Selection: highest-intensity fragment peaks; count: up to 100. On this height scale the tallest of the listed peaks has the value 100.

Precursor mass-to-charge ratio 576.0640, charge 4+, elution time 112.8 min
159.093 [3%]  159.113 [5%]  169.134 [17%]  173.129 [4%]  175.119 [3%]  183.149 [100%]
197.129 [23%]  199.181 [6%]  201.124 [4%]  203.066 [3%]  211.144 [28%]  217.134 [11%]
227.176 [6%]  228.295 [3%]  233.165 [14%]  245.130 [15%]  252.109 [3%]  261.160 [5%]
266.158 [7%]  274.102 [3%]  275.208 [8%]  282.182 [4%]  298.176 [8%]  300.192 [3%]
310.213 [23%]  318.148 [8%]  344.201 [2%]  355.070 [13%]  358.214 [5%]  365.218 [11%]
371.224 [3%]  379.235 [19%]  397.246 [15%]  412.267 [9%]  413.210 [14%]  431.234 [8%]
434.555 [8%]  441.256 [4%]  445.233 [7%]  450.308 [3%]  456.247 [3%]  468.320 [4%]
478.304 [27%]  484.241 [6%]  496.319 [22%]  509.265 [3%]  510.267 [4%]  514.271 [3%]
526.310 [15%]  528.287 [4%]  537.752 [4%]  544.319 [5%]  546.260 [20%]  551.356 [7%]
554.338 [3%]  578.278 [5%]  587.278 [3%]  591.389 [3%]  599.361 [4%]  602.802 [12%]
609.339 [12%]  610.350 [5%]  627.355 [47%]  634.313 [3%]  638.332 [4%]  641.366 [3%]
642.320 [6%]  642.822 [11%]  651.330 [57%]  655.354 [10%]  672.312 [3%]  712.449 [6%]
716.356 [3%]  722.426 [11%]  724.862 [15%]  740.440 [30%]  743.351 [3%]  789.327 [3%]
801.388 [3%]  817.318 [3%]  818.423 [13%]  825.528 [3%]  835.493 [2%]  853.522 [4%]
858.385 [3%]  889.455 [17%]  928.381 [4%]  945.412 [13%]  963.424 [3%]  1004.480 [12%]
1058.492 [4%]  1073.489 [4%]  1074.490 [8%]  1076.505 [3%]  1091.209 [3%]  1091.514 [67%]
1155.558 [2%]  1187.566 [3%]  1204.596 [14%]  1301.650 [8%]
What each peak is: 169.134 a2 | 173.129 internal LS-CO | 183.149 internal PI-CO | 197.129 b2 | 199.181 internal LL-CO | 201.124 internal LS | 203.066 internal SD | 211.144 internal PI | 217.134 internal FP-CO | 227.176 internal LL | 233.165 internal LF-CO | 245.130 internal FP | 252.109 internal NH | 261.160 internal LF | 274.102 internal SDA | 275.208 y2 | 282.182 internal VLS-H2O | 298.176 internal PIS | 300.192 internal VLS | 310.213 b3 | 318.148 internal SVM | 344.201 internal VML | 358.214 internal MLL | 379.235 b4-H2O | 397.246 b4 | 412.267 y3 | 431.234 internal LSVM | 434.555 y11^3 | 445.233 y7^2 | 468.320 a5 | 478.304 b5-H2O | 484.241 internal PISDA | 496.319 b5 | 526.310 y4 | 537.752 y9-NH3^2 | 546.260 y9^2 | 599.361 a6 | 602.802 y10^2 | 609.339 b6-H2O | 627.355 b6 | 638.332 y5-NH3 | 642.320 y11-H2O^2 | 642.822 y11-NH3^2 | 651.330 y11^2 | 655.354 y5 | 712.449 a7 | 716.356 y12-NH3^2 | 722.426 b7-H2O | 724.862 y12^2 | 740.440 b7 | 801.388 y6-NH3 | 818.423 y6 | 825.528 a8 | 853.522 b8 | 889.455 y7 | 1004.480 y8 | 1074.490 y9-NH3 | 1091.514 y9 | 1187.566 y10-NH3 | 1204.596 y10 | 1301.650 y11
Putative peptide: PVLSVMLLFPISDAYENHKK [confident, 99%]
Mods: none | Molecular formula: C107H169N25O29S | Calculated monoisotopic mass: 2300.2239 Da | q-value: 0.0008 | From protein: Ubiquitin carboxyl-terminal hydrolase (101746072, E5EVW1) | Species: Bombyx mori | Residues whose order the peaks leave open: P1-V2

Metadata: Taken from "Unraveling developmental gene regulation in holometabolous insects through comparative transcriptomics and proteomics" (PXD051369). In terms of species, the sample is from Bombyx mori. Sample conditions: material: whole animal; time: egg, freshly laid (white); stage: egg. The digesting enzyme was trypsin. Instrument: Orbitrap Exploris 480 (fragmentation by HCD).